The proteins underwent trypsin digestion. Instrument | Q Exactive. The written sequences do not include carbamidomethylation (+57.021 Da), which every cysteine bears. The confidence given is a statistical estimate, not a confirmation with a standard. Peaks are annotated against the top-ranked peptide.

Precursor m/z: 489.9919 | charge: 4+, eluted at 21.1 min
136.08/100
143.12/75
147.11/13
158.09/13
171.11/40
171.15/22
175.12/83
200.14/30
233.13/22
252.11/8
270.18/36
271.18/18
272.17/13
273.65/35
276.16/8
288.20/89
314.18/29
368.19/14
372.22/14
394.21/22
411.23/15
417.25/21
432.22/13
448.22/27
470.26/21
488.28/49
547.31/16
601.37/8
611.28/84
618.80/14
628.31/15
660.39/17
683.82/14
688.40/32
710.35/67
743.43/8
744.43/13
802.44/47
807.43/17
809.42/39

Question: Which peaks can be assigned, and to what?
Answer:
y1: 175.12
y2: 288.20
y3: 417.25
y4: 488.28
y5: 601.37
y6: 688.40
y7: 802.44
y8++: 470.26
b2: 200.14
b3: 314.18
b4: 411.23
y1-NH3: 158.09
y2-NH3: 271.18
y11-H2O++: 618.80
y12-NH3++: 683.82
b4-NH3: 394.21
HN internal: 252.11
imm Y: 136.08

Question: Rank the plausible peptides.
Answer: AKNPYEEADHNSLAEIR 0.99

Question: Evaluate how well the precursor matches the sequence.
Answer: Compared with the calculated m/z (489.9907), the error amounts to +2.4 ppm.